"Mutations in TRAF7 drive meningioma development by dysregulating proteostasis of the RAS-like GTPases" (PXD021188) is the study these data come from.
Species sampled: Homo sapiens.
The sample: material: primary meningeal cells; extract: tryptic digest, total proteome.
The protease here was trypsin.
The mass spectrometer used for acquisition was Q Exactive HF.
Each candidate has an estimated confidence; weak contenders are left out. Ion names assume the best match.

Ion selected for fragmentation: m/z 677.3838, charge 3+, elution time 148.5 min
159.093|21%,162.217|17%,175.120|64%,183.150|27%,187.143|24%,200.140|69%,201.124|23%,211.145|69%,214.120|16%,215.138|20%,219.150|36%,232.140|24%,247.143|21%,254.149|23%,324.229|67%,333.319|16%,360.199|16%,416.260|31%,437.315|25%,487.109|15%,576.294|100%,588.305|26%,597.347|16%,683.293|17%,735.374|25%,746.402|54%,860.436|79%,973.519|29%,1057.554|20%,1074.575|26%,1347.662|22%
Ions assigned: 175.120 y1, 232.140 y2, 416.260 y4, 576.294 y5, 746.402 y7, 860.436 y8, 973.519 y9, 1074.575 y10, 1347.662 y12, 247.143 b2, 1057.554 y10-NH3, 219.150 a2, 183.150 int(PL-CO), 187.143 int(IT-CO), 211.145 int(PL), 215.138 int(IT), 324.229 int(PLL), 437.315 int(PLLL)
Call: VFPLLLC(cam)ITLNGLC(cam)ALGR
Confidence: 99%
Runners-up: none in contention
Mods: carbamidomethylation on C7 and carbamidomethylation on C14; Monoisotopic mass: 2029.1217 Da; Matched intensity: 71%; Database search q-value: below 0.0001; Protein: Gasdermin-E (GSDME, O60443); Residues: 476-493